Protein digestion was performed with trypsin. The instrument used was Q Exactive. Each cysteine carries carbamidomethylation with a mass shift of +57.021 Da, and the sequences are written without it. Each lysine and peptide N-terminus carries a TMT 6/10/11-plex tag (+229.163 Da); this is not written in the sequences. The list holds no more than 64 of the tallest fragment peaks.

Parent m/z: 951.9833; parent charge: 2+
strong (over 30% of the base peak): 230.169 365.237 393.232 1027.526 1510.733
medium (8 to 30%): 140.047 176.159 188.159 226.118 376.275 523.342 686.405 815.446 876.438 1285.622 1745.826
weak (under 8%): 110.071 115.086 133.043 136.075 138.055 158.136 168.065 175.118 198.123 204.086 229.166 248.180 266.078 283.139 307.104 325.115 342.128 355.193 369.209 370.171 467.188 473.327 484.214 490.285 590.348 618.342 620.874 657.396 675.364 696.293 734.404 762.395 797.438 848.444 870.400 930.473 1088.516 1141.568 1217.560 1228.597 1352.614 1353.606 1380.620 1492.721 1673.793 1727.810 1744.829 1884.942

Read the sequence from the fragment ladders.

The uncharged mass of the precursor at m/z 951.9833 (2+) is 1901.952 Da.

The y ions, taken from the C-terminus, build up from water plus a proton (19.018):
y1 376.275: +357.257 = K(+229.16)
y2 523.342: +147.067 = F
y3 686.405: +163.063 = Y
y4 815.446: +129.041 = E
y5 930.473: +115.027 = D
y6 1027.526: +97.053 = P
y7 1141.568: +114.042 = N
y8 1228.597: +87.029 = S
y9 1285.622: +57.025 = G
y11 1510.733: +225.111 = perhaps P + Q (order unknown)
Final y -> MH+: 392.23 = Y with the terminal +229.16

b ions read from the N-terminal end; the starting point is a proton (1.007):
b1 393.232: +392.225 = Y with the terminal +229.16
b2 490.285: +97.053 = P
b3 618.342: +128.057 = Q
b4 675.364: +57.022 = G
b5 762.395: +87.031 = S
b6 876.438: +114.043 = N
b8 1088.516: +212.078 = perhaps D + P (order unknown)
b9 1217.560: +129.044 = E
b10 1380.620: +163.060 = Y
Step from the last b ion to MH+ less water: 504.33 = perhaps F + K(+229.16) (order unknown)

Peptide match YPQGSNPDEYFK; calc. mass 1901.957 Da.

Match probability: 0.99
Marked peaks:
y1 +K 376.275
y2 +F 523.342
y3 +Y 686.405
y4 +E 815.446
y5 +D 930.473
y6 +P 1027.526
y7 +N 1141.568
y8 +S 1228.597
y9 +G 1285.622
y11 +PQ 1510.733
b1 +Y 393.232
b2 +P 490.285
b3 +Q 618.342
b4 +G 675.364
b5 +S 762.395
b6 +N 876.438
b8 +PD 1088.516
b9 +E 1217.560
b10 +Y 1380.620
y4-H2O 797.438
y11-H2O 1492.721
a1 365.237
a3 590.348
a5 734.404
a6 848.444
internal PQ-CO 198.123
internal PQ 226.118
internal PQG 283.139
internal PDE 342.128
internal PQGS 370.171
internal PQGSN 484.214
immonium Y 136.075
intact tag 230.169